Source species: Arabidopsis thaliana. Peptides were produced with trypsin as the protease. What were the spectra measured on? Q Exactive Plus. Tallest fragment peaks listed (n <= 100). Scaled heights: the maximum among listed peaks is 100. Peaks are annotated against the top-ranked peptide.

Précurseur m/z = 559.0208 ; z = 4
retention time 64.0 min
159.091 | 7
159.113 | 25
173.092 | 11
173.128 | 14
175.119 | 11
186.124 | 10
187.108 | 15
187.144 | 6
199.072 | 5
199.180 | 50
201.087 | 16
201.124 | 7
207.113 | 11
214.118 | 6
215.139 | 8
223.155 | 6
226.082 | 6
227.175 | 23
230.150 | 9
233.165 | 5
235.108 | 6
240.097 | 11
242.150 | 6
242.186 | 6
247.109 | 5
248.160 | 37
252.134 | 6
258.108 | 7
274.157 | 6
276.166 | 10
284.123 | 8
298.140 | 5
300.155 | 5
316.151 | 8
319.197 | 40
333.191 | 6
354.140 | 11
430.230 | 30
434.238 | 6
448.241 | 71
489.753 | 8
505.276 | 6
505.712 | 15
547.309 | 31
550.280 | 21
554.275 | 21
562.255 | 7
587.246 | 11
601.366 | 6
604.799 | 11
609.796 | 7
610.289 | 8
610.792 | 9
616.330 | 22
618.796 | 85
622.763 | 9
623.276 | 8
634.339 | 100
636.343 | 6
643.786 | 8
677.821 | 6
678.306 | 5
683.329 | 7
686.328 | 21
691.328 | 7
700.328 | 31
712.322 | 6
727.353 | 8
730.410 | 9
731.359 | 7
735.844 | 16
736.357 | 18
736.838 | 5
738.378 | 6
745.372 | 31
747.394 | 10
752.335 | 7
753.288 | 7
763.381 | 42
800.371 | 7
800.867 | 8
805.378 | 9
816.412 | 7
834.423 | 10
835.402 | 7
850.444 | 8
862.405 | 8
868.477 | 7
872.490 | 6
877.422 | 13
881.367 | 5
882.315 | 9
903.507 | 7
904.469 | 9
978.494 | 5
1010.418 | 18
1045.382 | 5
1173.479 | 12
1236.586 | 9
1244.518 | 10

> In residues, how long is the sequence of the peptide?
19 residues long.

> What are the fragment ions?
* 248.160 = y2
* 319.197 = y3
* 448.241 = y4
* 547.309 = y5
* 274.157 = y5++
* 634.339 = y6
* 763.381 = y7
* 834.423 = y8
* 227.175 = b2
* 850.444 = b7
* 978.494 = b8
* 489.753 = b8++
* 554.275 = b9++
* 1236.586 = b10
* 618.796 = b10++
* 700.328 = b11++
* 735.844 = b12++
* 800.371 = b13++
* 230.150 = y2-H2O
* 430.230 = y4-H2O
* 616.330 = y6-H2O
* 745.372 = y7-H2O
* 816.412 = y8-H2O
* 752.335 = y13-NH3++
* 609.796 = b10-H2O++
* 610.289 = b10-NH3++
* 691.328 = b11-H2O++
* 199.180 = a2
* 159.113 = internal SV-CO
* 173.092 = internal AT
* 187.108 = internal SV
* 201.087 = internal AE
* 207.113 = internal YA-CO
* 235.108 = internal YA
* 240.097 = internal QE-H2O
* 242.186 = internal LK
* 258.108 = internal QE
* 298.140 = internal ESV-H2O
* 300.155 = internal VEA
* 316.151 = internal ESV
* 610.792 = b10-NH3++ isotope
* 800.867 = b13++ isotope

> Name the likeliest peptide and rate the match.
ILKEDNHQEEYAESVEATK
Probability correct: 0.99

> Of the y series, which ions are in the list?
y2, y3, y4, y5, y6, y7 and y8.

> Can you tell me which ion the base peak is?
The annotation at m/z 634.339 is y6, which stands for the last 6 residues (SVEATK), charge 1+.

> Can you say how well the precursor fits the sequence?
The error is -0.2 ppm, given a calculated m/z of 559.0209.